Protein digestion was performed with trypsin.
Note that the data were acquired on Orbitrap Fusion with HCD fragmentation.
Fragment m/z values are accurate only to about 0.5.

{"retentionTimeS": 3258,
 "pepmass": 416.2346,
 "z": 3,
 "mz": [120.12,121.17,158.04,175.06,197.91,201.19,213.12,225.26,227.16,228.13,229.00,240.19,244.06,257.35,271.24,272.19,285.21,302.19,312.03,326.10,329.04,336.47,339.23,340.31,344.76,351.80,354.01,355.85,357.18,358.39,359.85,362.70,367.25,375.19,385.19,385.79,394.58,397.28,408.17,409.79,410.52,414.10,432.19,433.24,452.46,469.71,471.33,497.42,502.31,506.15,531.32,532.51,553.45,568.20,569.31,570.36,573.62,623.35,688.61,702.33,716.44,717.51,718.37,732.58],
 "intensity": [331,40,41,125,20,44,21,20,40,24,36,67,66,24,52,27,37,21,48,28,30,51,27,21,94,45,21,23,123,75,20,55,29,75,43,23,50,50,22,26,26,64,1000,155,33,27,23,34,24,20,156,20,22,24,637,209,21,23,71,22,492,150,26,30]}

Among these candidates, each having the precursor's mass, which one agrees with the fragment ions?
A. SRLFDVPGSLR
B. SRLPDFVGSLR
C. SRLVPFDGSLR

Choose B, SRLPDFVGSLR.

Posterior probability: 99%
Ion assignments: 432.19 y4, 569.31 b5, 716.44 b6, 120.12 imm F, 570.36 b5 13C, 531.32 y5, 433.24 y4 13C, 717.51 b6 13C, 175.06 y1, 357.18 b3, 375.19 y3, 244.06 b2, 408.17 b7²⁺, 532.51 y5 13C